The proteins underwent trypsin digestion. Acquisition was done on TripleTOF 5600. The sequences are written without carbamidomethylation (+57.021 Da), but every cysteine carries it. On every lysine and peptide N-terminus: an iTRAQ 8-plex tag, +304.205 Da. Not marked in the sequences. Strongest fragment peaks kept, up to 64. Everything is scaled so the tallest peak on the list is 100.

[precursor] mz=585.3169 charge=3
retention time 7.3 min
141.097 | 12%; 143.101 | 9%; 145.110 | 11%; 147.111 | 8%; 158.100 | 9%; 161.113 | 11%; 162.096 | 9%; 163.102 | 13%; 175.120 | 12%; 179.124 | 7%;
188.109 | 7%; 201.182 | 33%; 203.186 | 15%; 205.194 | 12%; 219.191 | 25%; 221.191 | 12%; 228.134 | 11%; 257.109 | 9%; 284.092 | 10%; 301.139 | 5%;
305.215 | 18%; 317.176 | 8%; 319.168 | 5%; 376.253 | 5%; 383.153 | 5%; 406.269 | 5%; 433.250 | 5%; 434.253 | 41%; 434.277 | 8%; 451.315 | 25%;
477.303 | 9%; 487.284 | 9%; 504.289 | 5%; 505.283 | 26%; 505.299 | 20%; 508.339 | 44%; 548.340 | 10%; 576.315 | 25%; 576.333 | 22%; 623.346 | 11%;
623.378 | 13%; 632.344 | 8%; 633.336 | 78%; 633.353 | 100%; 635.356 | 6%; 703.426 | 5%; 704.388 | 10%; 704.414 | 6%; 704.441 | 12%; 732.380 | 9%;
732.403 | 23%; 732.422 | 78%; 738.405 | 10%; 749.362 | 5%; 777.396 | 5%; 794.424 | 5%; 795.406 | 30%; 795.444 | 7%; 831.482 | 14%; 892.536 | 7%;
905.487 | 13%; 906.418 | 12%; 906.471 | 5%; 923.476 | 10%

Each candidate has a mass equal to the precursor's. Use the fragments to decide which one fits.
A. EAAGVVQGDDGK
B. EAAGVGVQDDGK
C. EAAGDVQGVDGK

A: EAAGVVQGDDGK. Matched b and y ions: 12 for A, 9 for B and 7 for C.

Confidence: 99%
Assigned peaks:
451.315 y1
508.339 y2
623.378 y3
738.405 y4
795.406 y5
923.476 y6
434.253 b1
505.299 b2
576.333 b3
633.353 b4
732.422 b5
831.482 b6
777.396 y5-H2O
487.284 b2-H2O
477.303 a2
548.340 a3
228.134 internal VQ
305.215 whole tag